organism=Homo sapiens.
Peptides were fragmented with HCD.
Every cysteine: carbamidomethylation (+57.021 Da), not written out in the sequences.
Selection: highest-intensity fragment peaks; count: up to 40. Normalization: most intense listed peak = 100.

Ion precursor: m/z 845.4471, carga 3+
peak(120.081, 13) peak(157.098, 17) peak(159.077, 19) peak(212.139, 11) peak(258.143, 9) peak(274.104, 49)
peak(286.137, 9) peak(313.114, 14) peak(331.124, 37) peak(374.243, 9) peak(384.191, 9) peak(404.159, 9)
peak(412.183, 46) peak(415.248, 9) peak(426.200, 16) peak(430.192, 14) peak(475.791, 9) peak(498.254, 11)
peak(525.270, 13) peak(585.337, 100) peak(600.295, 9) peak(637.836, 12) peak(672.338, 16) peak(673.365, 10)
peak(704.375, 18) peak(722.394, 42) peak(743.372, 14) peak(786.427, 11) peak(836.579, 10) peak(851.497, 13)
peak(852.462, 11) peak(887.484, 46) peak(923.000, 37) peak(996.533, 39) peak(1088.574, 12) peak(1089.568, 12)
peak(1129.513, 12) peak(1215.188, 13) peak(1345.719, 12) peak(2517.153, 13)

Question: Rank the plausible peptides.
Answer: VGTGDLFAAMLLAWTHKHPNNLK
How sure: 99%

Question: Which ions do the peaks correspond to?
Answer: [(374.243, "y3"), (585.337, "y5"), (722.394, "y6"), (637.836, "y10++"), (1345.719, "y11"), (673.365, "y11++"), (887.484, "y15++"), (923.000, "y16++"), (996.533, "y17++"), (157.098, "b2"), (258.143, "b3"), (430.192, "b5"), (412.183, "b5-H2O"), (525.270, "b6-H2O"), (672.338, "b7-H2O"), (743.372, "b8-H2O"), (159.077, "GT internal"), (274.104, "TGD internal"), (286.137, "GDL internal"), (331.124, "GTGD internal"), (120.081, "F immonium")]

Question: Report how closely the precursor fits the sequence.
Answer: The calculated m/z equals 845.4494; accordingly, the error equals -2.7 ppm.

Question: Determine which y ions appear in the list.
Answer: y3, y5, y6, y10, y11, y15, y16 and y17.